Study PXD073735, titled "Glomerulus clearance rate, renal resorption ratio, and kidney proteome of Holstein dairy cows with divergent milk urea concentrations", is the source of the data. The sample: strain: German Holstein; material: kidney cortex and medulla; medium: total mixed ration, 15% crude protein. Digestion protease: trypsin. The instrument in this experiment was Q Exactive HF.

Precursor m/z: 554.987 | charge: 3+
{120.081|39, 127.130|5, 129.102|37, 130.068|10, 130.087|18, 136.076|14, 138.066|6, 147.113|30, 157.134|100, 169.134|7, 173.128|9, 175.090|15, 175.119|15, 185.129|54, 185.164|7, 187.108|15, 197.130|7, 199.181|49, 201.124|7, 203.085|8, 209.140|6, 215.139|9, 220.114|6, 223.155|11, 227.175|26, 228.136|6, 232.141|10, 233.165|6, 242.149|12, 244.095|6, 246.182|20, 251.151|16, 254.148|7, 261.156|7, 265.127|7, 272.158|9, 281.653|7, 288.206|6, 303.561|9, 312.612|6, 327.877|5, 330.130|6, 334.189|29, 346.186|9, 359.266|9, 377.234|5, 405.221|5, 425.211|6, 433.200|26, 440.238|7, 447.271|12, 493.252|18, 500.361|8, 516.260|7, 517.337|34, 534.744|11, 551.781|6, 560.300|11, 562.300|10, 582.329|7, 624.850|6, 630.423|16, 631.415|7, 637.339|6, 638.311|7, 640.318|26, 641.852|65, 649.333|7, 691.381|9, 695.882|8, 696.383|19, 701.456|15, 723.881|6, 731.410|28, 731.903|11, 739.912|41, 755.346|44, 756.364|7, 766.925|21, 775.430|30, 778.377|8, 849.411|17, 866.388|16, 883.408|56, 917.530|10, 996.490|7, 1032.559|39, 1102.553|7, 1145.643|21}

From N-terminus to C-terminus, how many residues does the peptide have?
Residue count: 16.

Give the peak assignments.
* 147.11 = y1+ +K
* 246.18 = y2+ +V
* 359.27 = y3+ +L
* 517.34 = y5+ +SA
* 630.42 = y6+ +I
* 701.46 = y7+ +A
* 917.53 = y9+ +SE
* 1032.56 = y10+ +D
* 1145.64 = y11+ +I
* 641.85 = y12++ +H
* 691.38 = y13++ +V
* 739.91 = y14++ +P
* 775.43 = y15++ +A
* 185.13 = b2+ +IA
* 129.10 = y1-H2O+
* 130.09 = y1-NH3+
* 731.41 = y14-NH3++
* 766.93 = y15-NH3++
* 157.13 = a2+
* 334.19 = internal PVH
* 447.27 = internal PVHI
* 562.30 = internal PVHID
* 649.33 = internal PVHIDS

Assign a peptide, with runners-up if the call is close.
{"IAPVHIDSEAISALVK": 0.99}
Looks chimeric with: LLQDFFNGR/2 at m/z 555.29, with y1+ 175.12, b2+ 227.18, y2+ 232.14, y3+ 346.19, y4+ 493.25, y5+ 640.32, y6+ 755.35, y7+ 883.41, y8+ 996.49